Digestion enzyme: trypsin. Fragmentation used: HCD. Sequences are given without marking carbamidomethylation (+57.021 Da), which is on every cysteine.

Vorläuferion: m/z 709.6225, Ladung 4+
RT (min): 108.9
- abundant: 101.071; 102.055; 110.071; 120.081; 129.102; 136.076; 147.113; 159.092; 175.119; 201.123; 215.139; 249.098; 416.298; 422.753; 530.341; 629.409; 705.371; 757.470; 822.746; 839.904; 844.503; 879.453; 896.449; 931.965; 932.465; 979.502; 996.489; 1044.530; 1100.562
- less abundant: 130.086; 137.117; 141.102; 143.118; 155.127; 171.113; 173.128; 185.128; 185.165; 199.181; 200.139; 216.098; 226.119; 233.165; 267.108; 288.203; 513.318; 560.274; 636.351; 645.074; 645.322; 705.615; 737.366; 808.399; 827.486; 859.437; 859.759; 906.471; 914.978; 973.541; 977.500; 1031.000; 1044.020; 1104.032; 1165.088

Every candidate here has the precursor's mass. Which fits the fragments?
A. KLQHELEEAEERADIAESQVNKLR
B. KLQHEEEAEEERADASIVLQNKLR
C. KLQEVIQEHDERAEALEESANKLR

Candidate A. Matching b and y ions: 23 for A, 8 for B and 5 for C.

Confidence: 99%
Peak labels: 530.341 -> y4; 629.409 -> y5; 839.904 -> b14++; 932.465 -> b16++ isotope; 175.119 -> y1; 110.071 -> immonium H; 896.449 -> b15++; 844.503 -> y7; 931.965 -> b16++; 996.489 -> b17++; 102.055 -> immonium E; 101.071 -> immonium Q; 757.470 -> y6; 822.746 -> y21+++; 422.753 -> y7++; 1044.530 -> y18++ isotope; 879.453 -> y15++; 979.502 -> y17++; 1100.562 -> y19++; 416.298 -> y3; 249.098 -> internal-HE-H2O; 216.098 -> internal-SQ; 288.203 -> y2; 973.541 -> y8; 185.128 -> internal-IA; 1165.088 -> y20++; 560.274 -> b14+++; 267.108 -> internal-HE; 1044.020 -> y18++; 914.978 -> y16++; 1031.000 -> b18-H2O++; 906.471 -> y16-NH3++; 1104.032 -> b19++; 513.318 -> y4-NH3; 200.139 -> y3-NH3++; 636.351 -> b5